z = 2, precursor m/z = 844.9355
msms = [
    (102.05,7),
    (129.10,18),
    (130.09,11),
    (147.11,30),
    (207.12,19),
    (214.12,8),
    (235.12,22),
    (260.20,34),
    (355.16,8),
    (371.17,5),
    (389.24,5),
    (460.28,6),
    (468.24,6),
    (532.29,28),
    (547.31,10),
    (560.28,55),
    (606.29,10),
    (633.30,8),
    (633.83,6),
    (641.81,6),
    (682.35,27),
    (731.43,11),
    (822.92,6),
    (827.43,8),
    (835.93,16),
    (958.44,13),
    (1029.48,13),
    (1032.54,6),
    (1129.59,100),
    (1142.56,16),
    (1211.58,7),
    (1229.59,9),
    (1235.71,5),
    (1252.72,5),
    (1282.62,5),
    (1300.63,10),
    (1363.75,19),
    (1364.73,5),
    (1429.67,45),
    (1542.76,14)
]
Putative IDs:
  (pyro)-QLTPHPWDALSAELK (confidence 99%)
Modifications: cyclisation to pyroglutamate on the N-terminus; Calculated monoisotopic mass: 1687.8570 Da; Precursor mass error: -0.3 ppm; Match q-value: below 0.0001
Marked peaks: {"Imm-E": 102.05, "y1-H2O": 129.10, "y1-NH3": 130.09, "y1": 147.11, "int(PH-CO)": 207.12, "int(PH)": 235.12, "y2": 260.20, "y3": 389.24, "y4": 460.28, "a5": 532.29, "y5": 547.31, "b5": 560.28, "b11-H2O++": 606.29, "y11++": 633.83, "b12-H2O++": 641.81, "y12++": 682.35, "y7": 731.43, "precursor-H2O++": 835.93, "b8": 958.44, "b9": 1029.48, "y9": 1032.54, "y10": 1129.59, "b10": 1142.56, "b11-H2O": 1211.58, "b11": 1229.59, "b12-H2O": 1282.62, "b12": 1300.63, "b13": 1429.67, "b14": 1542.76}

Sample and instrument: The peptides result from digestion with trypsin. Spectra were acquired by HCD fragmentation; the instrument was Orbitrap Exploris 480.